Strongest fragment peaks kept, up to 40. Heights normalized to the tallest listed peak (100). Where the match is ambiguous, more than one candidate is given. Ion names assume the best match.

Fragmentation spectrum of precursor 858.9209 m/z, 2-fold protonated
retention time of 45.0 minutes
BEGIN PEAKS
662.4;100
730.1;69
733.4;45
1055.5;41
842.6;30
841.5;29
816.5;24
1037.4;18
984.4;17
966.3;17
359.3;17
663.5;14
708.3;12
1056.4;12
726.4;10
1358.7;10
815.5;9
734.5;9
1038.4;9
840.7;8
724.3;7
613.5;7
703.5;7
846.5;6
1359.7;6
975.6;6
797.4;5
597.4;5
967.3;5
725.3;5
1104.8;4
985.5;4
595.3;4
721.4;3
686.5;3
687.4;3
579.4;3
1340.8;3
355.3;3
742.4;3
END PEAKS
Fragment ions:
ion	m/z
b5-18	595.3
y6	662.4
y6 isotope	663.5
b6-18	724.3
y13^2+	730.1
y7	733.4
y7 isotope	734.5
b6	742.4
y8	846.5
b8-18	966.3
b8-18 isotope	967.3
y9	975.6
b8	984.4
b8 isotope	985.5
b9-18	1037.4
b9	1055.5
b9 isotope	1056.4
Call: EEPEQEEIAPSLPSR[+6.0201] (confidence 90%)
Calculated monoisotopic mass: 1715.8309 Da
Error: -2.1 ppm
Matched intensity: 64%
Cleavages seen: 5 of 14
Protein: Actin-binding protein (ABP1, P15891)
Position in protein: 465-479
Taxon: Saccharomyces cerevisiae
Precursor neutral mass: 1715.827 Da
Stretches of unproven order: P3-E6, P10-R15

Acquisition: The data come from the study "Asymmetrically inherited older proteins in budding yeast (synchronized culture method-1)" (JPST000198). The biological source of the sample is Saccharomyces cerevisiae. Sample details: material: mother cells; treatment: alpha-factor synchronization; time: one cell cycle after G1 release; fraction: fraction 1. The digesting enzyme was trypsin. Data acquired on LTQ Orbitrap. Fragment tolerance: 0.5 m/z.